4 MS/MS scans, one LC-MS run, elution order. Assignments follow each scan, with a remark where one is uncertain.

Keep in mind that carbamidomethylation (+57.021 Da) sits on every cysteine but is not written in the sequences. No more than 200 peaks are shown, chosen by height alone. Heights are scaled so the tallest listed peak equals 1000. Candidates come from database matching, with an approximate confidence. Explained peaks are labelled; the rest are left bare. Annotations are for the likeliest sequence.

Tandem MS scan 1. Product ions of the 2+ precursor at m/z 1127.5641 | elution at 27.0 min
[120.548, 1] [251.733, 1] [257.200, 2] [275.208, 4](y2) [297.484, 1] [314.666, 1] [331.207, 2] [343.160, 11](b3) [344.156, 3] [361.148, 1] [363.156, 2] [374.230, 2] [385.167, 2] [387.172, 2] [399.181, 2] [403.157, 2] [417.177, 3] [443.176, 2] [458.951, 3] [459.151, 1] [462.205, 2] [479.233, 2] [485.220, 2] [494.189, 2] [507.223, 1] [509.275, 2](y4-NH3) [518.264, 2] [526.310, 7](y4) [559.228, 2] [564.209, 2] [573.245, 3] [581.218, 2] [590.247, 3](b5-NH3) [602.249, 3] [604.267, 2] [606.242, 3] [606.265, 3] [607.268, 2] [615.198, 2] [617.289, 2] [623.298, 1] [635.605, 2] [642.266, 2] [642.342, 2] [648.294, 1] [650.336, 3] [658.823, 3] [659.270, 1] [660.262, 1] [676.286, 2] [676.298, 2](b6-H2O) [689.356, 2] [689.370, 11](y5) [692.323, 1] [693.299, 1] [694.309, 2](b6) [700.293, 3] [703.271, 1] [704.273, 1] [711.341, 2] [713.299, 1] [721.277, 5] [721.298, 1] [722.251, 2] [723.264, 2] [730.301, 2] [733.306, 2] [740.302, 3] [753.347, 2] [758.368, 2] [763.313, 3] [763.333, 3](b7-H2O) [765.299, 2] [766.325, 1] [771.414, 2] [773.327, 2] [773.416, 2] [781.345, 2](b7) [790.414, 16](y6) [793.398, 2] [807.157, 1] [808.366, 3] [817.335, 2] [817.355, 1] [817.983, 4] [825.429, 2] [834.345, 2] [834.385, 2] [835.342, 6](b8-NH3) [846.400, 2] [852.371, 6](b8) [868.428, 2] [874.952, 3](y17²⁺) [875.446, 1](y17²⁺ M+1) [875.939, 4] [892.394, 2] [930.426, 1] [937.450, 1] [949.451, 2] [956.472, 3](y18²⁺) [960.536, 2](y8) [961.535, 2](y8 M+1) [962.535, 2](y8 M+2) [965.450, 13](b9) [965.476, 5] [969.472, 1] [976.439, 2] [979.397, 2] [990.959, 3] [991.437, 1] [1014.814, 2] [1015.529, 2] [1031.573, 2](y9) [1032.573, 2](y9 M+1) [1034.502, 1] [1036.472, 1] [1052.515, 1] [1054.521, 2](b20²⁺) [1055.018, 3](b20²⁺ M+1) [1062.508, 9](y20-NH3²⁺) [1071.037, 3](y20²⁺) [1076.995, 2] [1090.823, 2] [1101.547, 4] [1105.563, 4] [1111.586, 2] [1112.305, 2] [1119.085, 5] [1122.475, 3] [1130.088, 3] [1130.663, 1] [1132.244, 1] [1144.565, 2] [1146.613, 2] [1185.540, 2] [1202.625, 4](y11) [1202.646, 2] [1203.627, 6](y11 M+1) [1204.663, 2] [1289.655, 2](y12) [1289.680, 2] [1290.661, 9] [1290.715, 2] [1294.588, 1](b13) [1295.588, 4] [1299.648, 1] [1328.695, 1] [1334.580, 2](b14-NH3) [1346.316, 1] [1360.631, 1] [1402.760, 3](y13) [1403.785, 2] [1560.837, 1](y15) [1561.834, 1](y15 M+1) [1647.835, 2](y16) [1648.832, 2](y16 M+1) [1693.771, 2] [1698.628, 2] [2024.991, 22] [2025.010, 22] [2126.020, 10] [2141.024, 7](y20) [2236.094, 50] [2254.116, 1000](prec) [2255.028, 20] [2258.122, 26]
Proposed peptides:
#1 IDNYTSSAISGNAGITYHNKK 0.60
#2 something unlisted 0.40

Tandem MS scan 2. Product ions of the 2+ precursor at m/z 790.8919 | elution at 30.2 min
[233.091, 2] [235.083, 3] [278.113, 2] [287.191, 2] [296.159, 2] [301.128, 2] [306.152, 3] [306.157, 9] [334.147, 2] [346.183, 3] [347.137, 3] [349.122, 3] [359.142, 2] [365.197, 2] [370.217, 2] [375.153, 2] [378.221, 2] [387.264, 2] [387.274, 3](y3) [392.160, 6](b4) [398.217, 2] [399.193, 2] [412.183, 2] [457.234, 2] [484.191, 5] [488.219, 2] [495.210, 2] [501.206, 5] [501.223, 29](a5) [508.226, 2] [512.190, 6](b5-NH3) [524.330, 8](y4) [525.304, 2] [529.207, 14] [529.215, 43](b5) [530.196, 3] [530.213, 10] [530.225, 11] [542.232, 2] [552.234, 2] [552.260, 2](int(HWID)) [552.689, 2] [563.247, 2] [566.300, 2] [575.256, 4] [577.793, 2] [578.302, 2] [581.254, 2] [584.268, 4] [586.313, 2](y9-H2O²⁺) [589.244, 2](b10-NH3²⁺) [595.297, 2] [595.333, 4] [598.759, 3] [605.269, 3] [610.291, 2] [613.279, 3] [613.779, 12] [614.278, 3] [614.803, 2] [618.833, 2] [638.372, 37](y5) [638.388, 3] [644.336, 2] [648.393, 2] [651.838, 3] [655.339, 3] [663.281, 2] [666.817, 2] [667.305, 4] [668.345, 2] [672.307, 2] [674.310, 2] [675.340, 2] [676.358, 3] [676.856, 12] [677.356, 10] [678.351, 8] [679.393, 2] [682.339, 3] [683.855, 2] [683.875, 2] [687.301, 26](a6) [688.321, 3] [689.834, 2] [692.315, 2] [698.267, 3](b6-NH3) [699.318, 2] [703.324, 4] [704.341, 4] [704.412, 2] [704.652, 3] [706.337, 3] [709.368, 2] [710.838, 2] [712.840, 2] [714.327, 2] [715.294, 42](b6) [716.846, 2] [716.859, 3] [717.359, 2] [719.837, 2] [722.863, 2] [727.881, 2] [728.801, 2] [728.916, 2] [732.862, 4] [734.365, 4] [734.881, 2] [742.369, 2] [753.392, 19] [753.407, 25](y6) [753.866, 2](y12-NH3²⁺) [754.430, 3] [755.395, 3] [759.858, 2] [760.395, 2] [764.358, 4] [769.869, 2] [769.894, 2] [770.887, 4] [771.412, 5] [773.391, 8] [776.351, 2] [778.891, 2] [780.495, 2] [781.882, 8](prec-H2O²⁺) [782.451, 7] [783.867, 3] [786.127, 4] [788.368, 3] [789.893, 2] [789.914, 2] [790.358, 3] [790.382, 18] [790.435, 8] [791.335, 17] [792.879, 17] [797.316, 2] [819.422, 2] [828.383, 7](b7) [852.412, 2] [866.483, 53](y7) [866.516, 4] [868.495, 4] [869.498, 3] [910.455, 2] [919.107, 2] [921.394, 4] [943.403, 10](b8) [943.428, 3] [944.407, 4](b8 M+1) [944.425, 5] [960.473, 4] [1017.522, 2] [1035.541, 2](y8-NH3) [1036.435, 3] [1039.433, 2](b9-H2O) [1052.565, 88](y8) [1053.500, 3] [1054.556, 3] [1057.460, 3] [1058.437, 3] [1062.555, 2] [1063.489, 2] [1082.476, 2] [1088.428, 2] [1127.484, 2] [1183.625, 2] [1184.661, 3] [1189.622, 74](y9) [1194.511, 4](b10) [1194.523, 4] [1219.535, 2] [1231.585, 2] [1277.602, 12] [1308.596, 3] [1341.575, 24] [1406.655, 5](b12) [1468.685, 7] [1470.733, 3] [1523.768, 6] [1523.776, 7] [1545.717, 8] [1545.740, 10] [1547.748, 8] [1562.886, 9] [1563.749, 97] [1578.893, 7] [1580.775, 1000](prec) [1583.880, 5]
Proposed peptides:
#1 GGNYHWIDNHLVR 0.99
Formula: C71H101N23O19 | Error: +3.1 ppm | Bond coverage: 8 of 12

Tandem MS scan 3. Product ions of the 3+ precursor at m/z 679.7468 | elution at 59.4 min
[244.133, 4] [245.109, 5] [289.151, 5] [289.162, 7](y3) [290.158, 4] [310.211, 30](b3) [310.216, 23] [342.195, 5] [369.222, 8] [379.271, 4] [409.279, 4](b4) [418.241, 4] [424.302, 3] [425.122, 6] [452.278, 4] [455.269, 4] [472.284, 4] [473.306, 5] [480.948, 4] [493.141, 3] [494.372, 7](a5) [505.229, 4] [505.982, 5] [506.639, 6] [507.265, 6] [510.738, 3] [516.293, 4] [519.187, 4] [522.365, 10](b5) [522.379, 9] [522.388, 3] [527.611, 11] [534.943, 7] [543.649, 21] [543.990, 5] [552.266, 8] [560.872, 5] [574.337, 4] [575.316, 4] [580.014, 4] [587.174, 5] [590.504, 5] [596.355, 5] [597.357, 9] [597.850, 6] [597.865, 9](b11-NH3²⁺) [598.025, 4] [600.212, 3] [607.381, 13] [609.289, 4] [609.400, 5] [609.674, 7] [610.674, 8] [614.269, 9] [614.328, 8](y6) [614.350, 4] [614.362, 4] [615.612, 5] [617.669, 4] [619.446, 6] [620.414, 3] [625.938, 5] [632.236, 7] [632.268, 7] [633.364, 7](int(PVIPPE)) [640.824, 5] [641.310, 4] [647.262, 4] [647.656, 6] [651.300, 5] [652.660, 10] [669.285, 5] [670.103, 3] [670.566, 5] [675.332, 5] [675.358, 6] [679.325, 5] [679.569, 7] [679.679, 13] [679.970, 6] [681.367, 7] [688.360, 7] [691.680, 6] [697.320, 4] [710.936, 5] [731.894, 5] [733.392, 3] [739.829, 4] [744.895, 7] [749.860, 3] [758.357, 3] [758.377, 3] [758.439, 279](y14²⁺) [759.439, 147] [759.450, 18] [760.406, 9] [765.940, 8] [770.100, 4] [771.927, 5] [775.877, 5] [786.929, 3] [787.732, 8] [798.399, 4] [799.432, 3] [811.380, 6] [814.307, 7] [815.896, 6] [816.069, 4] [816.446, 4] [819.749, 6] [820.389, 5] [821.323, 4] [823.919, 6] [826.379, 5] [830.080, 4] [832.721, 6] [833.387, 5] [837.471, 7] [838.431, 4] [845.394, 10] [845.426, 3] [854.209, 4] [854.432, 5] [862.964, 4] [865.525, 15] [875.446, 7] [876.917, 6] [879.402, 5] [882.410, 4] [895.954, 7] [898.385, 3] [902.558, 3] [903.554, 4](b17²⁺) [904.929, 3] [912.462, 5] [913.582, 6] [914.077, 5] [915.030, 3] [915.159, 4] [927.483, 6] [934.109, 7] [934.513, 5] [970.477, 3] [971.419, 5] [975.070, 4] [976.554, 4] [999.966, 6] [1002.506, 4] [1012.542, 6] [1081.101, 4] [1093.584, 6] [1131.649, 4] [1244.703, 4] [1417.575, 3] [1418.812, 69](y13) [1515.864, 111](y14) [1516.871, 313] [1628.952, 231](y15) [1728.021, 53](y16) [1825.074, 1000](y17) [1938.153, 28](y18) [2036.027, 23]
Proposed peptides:
#1 VLPVIPPELRPLVPLDGGR 0.90
Formula: C95H161N25O24 | Error: +1.9 ppm | Bond coverage: 9 of 18 | Protein: DNA-directed RNA polymerase subunit beta' (rpoC, A0A3M7L5P4)

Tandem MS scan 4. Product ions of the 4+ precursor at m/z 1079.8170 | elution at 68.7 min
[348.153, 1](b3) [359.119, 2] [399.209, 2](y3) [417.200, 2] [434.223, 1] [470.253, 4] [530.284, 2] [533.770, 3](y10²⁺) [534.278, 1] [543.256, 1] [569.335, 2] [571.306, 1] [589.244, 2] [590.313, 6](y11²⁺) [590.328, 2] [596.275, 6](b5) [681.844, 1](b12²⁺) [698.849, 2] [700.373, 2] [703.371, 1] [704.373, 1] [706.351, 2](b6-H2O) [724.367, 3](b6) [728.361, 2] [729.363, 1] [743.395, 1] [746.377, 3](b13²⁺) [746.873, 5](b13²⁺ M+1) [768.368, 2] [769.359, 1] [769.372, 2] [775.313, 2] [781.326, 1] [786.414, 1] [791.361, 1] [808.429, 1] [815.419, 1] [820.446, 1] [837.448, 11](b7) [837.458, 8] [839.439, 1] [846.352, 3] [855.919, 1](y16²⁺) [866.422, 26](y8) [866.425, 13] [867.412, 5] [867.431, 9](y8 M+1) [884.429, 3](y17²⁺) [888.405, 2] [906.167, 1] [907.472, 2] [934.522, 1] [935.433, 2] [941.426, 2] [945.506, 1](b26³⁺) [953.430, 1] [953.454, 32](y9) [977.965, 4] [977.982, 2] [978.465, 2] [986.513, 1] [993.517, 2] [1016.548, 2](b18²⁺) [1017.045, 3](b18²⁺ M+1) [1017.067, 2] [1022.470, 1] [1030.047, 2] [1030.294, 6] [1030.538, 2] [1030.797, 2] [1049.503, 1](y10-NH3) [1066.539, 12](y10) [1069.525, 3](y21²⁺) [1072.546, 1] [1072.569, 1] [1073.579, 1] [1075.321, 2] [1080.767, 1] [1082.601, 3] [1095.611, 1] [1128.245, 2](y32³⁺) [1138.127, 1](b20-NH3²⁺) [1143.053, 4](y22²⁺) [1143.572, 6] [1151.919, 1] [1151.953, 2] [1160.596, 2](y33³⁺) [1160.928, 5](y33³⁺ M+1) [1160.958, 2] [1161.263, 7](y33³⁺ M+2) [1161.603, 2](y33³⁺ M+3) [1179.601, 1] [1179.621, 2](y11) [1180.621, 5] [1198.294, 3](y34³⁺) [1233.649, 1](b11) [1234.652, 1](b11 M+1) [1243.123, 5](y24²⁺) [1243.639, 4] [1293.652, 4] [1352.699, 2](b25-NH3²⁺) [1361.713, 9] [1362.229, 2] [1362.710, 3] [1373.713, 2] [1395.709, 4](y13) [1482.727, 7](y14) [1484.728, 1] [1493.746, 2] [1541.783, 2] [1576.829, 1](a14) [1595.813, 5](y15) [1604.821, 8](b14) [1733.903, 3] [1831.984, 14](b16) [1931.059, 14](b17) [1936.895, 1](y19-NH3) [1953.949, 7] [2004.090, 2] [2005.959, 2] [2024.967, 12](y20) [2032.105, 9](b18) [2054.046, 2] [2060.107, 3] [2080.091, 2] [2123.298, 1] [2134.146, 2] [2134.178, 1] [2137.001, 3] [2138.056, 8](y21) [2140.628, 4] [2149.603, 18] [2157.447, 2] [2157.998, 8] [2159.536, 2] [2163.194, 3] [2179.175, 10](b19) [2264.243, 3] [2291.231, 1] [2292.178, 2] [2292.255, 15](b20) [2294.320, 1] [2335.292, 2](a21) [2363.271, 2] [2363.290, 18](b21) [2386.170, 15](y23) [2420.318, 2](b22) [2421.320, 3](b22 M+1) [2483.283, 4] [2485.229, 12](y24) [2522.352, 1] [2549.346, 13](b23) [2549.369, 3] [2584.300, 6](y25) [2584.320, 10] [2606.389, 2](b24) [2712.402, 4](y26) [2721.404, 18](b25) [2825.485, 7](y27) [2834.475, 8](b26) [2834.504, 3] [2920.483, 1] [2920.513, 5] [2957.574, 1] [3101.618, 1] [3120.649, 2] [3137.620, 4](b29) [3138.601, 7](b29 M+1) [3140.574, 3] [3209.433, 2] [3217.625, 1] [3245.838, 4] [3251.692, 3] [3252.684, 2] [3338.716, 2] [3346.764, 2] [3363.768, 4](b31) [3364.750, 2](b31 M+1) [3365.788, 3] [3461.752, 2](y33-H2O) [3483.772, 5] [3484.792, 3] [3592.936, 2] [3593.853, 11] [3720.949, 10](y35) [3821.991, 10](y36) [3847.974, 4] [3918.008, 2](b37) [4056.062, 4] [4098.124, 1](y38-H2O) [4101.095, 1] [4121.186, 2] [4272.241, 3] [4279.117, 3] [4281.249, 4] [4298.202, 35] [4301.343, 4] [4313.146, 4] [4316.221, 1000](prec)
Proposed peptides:
#1 AEFFTKLPEVAEEIKVVTFIAGEGDISTDLLSPGNQAHSR 0.90
Formula: C193H303N49O63 | Error: +8.7 ppm | Bond coverage: 28 of 39 | Protein: Bifunctional aconitate hydratase 2/2-methylisocitrate dehydratase (D1632_00965, A0A3M7LES2)

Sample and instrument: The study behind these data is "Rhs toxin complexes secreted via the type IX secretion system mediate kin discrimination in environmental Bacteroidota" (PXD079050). Taxonomy: Chryseobacterium nematophagum. The sample: material: culture supernatant (secreted proteins); time: overnight culture; extract: TCA precipitation. Digested with trypsin. Mass spectrometer used: timsTOF HT.